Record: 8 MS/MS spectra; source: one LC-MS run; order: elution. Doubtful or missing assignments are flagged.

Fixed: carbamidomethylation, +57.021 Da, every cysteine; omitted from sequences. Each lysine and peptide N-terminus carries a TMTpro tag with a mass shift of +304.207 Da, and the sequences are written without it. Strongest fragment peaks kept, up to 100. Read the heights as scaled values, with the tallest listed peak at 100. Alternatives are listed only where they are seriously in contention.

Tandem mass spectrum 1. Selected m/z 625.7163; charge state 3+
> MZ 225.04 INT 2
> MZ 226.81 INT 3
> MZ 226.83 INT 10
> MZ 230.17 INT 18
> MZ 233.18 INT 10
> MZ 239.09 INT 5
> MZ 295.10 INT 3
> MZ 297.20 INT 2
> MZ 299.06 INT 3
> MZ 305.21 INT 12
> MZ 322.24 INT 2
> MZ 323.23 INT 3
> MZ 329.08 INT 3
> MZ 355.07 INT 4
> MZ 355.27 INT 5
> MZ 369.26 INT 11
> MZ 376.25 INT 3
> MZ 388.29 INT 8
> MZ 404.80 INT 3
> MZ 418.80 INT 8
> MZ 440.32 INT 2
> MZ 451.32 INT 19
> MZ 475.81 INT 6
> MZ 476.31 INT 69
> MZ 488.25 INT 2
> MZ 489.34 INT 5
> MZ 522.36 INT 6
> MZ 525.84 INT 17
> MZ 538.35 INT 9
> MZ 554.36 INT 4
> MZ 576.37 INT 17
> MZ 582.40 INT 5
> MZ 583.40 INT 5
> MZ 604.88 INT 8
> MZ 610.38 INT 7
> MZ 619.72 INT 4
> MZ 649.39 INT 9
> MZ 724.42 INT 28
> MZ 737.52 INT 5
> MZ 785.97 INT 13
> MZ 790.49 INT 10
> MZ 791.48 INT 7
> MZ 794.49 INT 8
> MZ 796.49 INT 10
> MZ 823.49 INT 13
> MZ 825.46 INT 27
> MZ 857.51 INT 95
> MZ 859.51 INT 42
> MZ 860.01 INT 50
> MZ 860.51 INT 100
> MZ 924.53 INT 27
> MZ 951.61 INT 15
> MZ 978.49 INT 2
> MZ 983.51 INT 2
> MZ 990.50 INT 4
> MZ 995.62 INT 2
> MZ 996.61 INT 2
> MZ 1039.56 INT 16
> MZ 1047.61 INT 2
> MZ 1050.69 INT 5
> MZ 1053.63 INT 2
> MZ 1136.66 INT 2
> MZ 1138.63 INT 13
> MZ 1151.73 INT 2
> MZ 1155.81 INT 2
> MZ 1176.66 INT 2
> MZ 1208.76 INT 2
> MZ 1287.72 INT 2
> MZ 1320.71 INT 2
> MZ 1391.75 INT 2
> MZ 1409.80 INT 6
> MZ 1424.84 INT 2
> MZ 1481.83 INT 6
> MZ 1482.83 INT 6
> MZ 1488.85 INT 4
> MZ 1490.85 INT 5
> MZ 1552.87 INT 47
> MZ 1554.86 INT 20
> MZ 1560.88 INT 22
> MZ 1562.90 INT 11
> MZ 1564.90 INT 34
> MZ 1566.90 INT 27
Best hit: KVDVTGT(+27.99)SK
ID confidence: high, 85%
Competing matches: none in contention
Assigned peaks: 451.32 y(1) | 538.35 y(2) | 724.42 y(4) | 825.46 y(5) | 924.53 y(6) | 1039.56 y(7) | 1138.63 y(8) | 737.52 b(1) | 369.26 b(1)^2 | 418.80 b(2)^2 | 951.61 b(3) | 476.31 b(3)^2 | 1050.69 b(4) | 525.84 b(4)^2 | 1151.73 b(5) | 576.37 b(5)^2 | 1208.76 b(6) | 604.88 b(6)^2 | 1424.84 b(8) | 649.39 y(3)-H2O | 619.72 precursor-H2O^3 | 305.21 intact tag

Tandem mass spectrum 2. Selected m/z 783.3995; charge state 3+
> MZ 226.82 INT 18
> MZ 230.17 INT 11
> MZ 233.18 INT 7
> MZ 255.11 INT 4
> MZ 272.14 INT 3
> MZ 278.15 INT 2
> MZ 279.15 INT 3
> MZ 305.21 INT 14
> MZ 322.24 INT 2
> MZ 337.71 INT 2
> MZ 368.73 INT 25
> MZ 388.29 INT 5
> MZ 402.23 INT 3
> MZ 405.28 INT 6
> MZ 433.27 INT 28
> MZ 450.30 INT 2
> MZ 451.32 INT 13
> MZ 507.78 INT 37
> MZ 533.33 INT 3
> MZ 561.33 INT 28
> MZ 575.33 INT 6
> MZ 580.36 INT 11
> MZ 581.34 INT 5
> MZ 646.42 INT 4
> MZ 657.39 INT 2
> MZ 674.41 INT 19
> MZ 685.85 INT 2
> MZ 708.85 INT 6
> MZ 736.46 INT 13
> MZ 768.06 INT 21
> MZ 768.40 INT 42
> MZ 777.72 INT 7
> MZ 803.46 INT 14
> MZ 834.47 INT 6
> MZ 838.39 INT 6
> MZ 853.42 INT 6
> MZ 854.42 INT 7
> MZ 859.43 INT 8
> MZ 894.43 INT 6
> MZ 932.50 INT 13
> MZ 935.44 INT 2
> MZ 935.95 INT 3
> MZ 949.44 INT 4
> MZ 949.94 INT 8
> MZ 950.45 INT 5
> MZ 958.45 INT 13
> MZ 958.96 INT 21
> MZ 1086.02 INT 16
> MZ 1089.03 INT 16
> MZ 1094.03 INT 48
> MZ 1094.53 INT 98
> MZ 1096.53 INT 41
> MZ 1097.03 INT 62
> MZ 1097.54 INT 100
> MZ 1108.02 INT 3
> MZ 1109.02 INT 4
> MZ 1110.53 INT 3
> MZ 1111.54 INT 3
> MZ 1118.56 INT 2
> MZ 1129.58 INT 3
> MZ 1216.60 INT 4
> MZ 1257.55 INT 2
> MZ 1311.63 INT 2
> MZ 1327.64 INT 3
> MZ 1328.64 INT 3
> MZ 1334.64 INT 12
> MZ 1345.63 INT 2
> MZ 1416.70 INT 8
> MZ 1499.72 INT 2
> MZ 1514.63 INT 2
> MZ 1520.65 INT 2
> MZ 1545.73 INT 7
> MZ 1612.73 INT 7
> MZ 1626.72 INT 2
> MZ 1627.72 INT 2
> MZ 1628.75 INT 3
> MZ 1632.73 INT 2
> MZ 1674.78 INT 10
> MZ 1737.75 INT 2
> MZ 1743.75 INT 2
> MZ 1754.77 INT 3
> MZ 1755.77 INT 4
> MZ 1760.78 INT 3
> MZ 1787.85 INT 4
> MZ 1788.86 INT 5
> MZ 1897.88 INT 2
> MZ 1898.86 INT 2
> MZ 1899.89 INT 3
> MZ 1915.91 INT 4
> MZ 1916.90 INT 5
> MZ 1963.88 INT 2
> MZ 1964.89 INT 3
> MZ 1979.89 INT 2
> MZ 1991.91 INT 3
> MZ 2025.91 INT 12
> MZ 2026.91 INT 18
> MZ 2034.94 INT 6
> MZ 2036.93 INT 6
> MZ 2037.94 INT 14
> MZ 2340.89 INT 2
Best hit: QQIEEAT(+27.99)SDYDREK
ID confidence: moderate, 65%
Competing matches: QQIEEATS(+27.99)DYDREK, very low, 25%
Assigned peaks (first sequence): 451.32 y(1) | 580.36 y(2) | 736.46 y(3) | 368.73 y(3)^2 | 507.78 y(5)^2 | 1129.58 y(6) | 1416.70 y(9) | 708.85 y(9)^2 | 1545.73 y(10) | 1674.78 y(11) | 1787.85 y(12) | 894.43 y(12)^2 | 1915.91 y(13) | 958.45 y(13)^2 | 433.27 b(1) | 561.33 b(2) | 674.41 b(3) | 803.46 b(4) | 932.50 b(5) | 1334.64 b(9) | 1612.73 b(11) | 1897.88 b(13) | 949.44 b(13)^2 | 834.47 y(4)-NH3 | 1327.64 y(8)-H2O | 1328.64 y(8)-NH3 | 949.94 y(13)-NH3^2 | 657.39 b(3)-NH3 | 405.28 a(1) | 533.33 a(2) | 646.42 a(3) | 777.72 precursor-NH3^3 | 305.21 intact tag | 958.96 y(13)^2 iso1 | 1788.86 y(12) iso1 | 1916.90 y(13) iso1

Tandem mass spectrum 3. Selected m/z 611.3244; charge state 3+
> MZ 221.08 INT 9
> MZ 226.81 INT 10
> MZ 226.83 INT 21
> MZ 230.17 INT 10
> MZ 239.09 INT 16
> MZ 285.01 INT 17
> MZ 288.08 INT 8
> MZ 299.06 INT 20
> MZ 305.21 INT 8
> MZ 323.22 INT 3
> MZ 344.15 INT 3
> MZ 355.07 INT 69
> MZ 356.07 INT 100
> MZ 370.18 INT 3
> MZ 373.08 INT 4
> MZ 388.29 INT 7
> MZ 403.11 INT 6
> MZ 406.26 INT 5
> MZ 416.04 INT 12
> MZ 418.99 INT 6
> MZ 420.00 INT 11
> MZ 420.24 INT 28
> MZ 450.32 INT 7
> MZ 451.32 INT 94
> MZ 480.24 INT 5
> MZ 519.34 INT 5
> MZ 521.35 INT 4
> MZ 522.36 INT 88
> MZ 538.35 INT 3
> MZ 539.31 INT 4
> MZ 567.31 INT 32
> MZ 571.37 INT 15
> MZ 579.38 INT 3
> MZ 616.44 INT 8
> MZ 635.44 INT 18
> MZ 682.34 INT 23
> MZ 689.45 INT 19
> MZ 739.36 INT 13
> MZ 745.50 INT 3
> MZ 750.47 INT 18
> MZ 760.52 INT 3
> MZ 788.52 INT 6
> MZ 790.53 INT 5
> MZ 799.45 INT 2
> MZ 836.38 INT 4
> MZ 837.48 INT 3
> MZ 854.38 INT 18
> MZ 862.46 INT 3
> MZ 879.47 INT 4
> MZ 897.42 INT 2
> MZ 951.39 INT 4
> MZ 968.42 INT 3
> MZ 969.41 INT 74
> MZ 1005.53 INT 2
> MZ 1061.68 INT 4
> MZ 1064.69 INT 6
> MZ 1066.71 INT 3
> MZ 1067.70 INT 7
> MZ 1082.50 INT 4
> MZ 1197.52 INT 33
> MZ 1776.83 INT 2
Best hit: DFN(+0.98)GDDLDLAK
ID confidence: very high, 99%
Competing matches: none in contention
Assigned peaks: 451.32 y(1) | 522.36 y(2) | 635.44 y(3) | 750.47 y(4) | 420.24 b(1) | 567.31 b(2) | 682.34 b(3) | 739.36 b(4) | 854.38 b(5) | 969.41 b(6) | 1082.50 b(7) | 1197.52 b(8) | 836.38 b(5)-H2O | 951.39 b(6)-H2O | 539.31 a(2) | 288.08 internal N(+0.98)GD | 344.15 internal DDL | 403.11 internal N(+0.98)GDD | 305.21 intact tag

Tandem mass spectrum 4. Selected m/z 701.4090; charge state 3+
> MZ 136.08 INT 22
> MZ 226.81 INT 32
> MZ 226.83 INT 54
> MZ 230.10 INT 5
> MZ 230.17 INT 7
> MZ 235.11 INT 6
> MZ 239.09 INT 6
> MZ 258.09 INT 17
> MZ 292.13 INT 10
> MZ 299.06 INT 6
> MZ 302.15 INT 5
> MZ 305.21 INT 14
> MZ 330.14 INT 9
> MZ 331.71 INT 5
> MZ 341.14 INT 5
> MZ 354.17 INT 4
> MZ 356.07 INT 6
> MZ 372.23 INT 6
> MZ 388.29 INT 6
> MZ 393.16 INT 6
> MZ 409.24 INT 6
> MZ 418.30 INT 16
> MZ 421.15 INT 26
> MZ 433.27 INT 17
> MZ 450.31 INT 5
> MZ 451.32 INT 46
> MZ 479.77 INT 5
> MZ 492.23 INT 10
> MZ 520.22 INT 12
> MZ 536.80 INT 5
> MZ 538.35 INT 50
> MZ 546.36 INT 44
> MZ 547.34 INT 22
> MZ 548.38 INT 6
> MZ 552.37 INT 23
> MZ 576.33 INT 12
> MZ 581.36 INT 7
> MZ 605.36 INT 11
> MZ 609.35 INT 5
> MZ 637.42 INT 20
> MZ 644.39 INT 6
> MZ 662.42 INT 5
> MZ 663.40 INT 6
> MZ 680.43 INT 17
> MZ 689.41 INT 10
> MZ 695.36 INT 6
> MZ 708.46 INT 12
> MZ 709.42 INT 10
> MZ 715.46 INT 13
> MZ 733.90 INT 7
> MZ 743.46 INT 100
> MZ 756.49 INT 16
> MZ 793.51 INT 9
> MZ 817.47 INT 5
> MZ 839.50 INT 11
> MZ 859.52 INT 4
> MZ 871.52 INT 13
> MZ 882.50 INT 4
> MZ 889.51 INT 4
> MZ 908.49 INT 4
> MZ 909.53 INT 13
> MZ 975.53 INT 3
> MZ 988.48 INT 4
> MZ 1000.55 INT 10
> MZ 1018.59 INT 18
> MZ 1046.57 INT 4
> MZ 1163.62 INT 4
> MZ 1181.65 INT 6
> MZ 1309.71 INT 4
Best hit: QLPLN(+0.98)FYQIQTK
ID confidence: very high, 98%
Competing matches: none in contention
Assigned peaks: 451.32 y(1) | 552.37 y(2) | 680.43 y(3) | 793.51 y(4) | 433.27 b(1) | 546.36 b(2) | 756.49 b(4) | 871.52 b(5) | 1018.59 b(6) | 1181.65 b(7) | 1309.71 b(8) | 662.42 y(3)-H2O | 663.40 y(3)-NH3 | 331.71 y(3)-H2O^2 | 136.08 Imm-Y | 305.21 intact tag

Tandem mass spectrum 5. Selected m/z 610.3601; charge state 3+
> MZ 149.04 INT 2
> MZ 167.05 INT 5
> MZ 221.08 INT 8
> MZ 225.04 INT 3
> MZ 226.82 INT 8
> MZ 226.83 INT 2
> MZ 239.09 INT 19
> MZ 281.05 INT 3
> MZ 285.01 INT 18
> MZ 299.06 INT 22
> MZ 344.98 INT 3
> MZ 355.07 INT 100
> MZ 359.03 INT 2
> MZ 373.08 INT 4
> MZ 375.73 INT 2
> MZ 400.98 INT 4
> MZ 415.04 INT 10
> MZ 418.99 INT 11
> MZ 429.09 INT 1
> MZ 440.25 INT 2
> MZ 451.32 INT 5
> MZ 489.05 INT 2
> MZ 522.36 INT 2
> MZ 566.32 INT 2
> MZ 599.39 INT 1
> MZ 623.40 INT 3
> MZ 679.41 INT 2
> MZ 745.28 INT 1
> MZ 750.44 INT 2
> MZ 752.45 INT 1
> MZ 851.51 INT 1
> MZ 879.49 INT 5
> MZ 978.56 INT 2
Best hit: W(+3.99)ALAEVVETAK
ID confidence: low, 40%
Competing matches: none in contention
Assigned peaks: 451.32 y(1) | 522.36 y(2) | 623.40 y(3) | 752.45 y(4) | 851.51 y(5) | 566.32 b(2) | 679.41 b(3) | 750.44 b(4) | 879.49 b(5) | 978.56 b(6)

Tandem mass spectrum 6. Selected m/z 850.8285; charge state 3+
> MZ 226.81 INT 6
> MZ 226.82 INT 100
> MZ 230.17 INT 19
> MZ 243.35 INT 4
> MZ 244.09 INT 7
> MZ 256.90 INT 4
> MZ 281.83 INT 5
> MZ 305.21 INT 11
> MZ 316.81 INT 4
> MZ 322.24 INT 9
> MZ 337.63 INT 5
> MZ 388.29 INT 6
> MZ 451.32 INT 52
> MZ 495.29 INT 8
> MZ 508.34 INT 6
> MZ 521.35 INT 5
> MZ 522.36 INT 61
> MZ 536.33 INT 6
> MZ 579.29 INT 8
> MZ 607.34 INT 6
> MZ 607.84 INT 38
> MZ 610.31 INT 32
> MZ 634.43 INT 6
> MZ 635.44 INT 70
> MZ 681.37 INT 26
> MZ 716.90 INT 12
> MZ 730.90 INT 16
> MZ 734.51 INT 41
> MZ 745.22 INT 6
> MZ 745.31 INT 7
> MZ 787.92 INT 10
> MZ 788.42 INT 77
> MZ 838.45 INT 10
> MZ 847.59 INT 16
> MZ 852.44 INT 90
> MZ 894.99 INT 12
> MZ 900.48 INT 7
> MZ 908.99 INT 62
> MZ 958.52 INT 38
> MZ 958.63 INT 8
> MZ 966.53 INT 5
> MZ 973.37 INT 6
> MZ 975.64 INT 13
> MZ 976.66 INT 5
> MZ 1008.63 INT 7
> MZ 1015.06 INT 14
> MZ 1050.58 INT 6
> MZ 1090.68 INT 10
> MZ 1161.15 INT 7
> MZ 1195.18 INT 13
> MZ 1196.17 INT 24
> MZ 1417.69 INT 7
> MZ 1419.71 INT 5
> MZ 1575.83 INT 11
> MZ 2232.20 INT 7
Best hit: W(+3.99)DGKDFVDQLVLAK
ID confidence: high, 90%
Competing matches: none in contention
Assigned peaks: 451.32 y(1) | 522.36 y(2) | 635.44 y(3) | 734.51 y(4) | 847.59 y(5) | 975.64 y(6) | 1090.68 y(7) | 495.29 b(1) | 610.31 b(2) | 607.84 b(5)^2 | 681.37 b(6)^2 | 730.90 b(7)^2 | 1575.83 b(8) | 788.42 b(8)^2 | 852.44 b(9)^2 | 908.99 b(10)^2 | 958.52 b(11)^2 | 1015.06 b(12)^2 | 1050.58 b(13)^2 | 958.63 y(6)-NH3 | 244.09 internal DQ | 305.21 intact tag

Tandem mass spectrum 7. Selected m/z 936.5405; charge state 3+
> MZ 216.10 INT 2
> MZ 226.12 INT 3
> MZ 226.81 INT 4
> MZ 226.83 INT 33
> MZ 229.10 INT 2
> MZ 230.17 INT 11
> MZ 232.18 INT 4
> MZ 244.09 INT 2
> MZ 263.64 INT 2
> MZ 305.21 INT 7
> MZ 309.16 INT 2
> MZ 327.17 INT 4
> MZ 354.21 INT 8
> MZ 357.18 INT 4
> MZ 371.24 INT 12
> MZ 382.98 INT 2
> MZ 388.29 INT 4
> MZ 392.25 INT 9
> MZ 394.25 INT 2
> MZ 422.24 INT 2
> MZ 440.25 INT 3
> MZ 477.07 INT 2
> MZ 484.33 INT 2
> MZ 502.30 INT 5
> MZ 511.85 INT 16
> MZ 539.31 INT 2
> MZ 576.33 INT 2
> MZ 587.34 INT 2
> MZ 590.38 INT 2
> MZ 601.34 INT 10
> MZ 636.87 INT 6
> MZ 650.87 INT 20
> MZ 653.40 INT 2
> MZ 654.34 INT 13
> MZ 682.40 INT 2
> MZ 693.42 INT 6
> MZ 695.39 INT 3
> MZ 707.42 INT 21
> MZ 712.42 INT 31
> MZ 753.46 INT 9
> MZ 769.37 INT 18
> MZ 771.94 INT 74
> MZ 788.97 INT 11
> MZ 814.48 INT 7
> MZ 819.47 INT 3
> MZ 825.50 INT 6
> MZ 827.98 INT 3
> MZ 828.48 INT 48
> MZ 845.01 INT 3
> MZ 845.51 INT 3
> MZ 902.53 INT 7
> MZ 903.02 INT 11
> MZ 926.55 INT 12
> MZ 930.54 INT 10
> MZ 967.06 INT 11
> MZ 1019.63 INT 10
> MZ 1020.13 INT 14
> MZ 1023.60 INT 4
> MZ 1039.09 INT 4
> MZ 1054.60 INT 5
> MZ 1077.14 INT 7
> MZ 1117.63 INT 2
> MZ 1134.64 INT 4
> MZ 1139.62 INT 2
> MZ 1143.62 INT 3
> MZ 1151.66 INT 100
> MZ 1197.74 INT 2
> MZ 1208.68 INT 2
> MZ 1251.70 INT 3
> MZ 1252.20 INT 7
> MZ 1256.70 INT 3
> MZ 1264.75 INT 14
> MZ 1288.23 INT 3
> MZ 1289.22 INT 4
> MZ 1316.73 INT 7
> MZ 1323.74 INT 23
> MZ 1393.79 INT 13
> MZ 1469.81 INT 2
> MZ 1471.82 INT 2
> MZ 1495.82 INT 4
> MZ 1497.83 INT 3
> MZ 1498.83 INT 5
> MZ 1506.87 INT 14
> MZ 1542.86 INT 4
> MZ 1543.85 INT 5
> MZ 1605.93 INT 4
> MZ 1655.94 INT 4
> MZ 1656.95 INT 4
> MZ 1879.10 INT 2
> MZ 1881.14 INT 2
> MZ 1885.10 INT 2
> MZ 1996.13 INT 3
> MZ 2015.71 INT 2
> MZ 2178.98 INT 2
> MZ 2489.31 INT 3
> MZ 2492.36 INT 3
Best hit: SFDDKVLEIPQTLPMLPVR as its M+1 isotope
ID confidence: very high, 99%
Competing matches: none in contention
Assigned peaks: 371.24 y(3) | 484.33 y(4) | 712.42 y(6) | 825.50 y(7) | 926.55 y(8) | 1054.60 y(9) | 1151.66 y(10) | 576.33 y(10)^2 | 1264.75 y(11) | 1393.79 y(12) | 1506.87 y(13) | 1605.93 y(14) | 1019.63 y(15)^2 | 1077.14 y(16)^2 | 392.25 b(1) | 539.31 b(2) | 654.34 b(3) | 769.37 b(4) | 601.34 b(5)^2 | 650.87 b(6)^2 | 707.42 b(7)^2 | 1542.86 b(8) | 771.94 b(8)^2 | 1655.94 b(9) | 828.48 b(9)^2 | 1316.73 b(18)^2 | 354.21 y(3)-NH3 | 695.39 y(6)-NH3 | 819.47 b(9)-H2O^2 | 1039.09 b(13)-H2O^2 | 930.54 precursor-NH3^3 | 226.12 internal PQ | 229.10 internal PM | 309.16 internal PQT-H2O | 327.17 internal PQT | 440.25 internal IPQT | 305.21 intact tag | 1020.13 y(15)^2 iso1 | 1543.85 b(8) iso1 | 1656.95 b(9) iso1

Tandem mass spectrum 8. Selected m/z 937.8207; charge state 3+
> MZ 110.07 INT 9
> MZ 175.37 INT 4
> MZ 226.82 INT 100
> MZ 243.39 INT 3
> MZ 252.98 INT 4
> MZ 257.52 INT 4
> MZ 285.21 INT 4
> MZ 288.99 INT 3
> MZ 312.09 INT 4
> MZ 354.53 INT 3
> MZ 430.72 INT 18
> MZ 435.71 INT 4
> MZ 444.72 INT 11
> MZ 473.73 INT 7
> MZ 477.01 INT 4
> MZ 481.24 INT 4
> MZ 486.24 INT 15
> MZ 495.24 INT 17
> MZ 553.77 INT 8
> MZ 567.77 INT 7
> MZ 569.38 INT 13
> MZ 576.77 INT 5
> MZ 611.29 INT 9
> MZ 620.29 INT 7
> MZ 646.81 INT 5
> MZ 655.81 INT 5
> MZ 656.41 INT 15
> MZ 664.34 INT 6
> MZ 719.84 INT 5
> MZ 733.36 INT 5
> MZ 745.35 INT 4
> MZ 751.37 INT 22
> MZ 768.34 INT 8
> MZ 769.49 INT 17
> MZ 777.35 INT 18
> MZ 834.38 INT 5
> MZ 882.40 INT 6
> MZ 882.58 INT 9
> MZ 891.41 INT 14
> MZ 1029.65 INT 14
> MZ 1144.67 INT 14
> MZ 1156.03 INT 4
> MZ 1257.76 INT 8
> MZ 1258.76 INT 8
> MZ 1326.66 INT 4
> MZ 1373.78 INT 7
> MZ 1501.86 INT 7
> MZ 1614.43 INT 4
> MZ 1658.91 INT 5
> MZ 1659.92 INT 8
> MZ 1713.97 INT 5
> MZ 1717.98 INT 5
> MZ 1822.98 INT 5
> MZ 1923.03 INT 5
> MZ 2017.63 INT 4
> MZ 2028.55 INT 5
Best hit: MNNSHTYSAQDLDFLLSPLAIR as its M+1 isotope
ID confidence: very high, 99%
Competing matches: none in contention
Assigned peaks: 569.38 y(5) | 656.41 y(6) | 769.49 y(7) | 882.58 y(8) | 1029.65 y(9) | 1144.67 y(10) | 1257.76 y(11) | 1658.91 y(15) | 1923.03 y(17) | 664.34 b(3) | 751.37 b(4) | 444.72 b(5)^2 | 495.24 b(6)^2 | 576.77 b(7)^2 | 620.29 b(8)^2 | 655.81 b(9)^2 | 719.84 b(10)^2 | 777.35 b(11)^2 | 891.41 b(13)^2 | 733.36 b(4)-H2O | 435.71 b(5)-H2O^2 | 486.24 b(6)-H2O^2 | 567.77 b(7)-H2O^2 | 611.29 b(8)-H2O^2 | 646.81 b(9)-H2O^2 | 768.34 b(11)-H2O^2 | 882.40 b(13)-H2O^2 | 110.07 Imm-H | 1258.76 y(11) iso1 | 1659.92 y(15) iso1

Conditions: Protease: trypsin. Recorded on Orbitrap Fusion Lumos.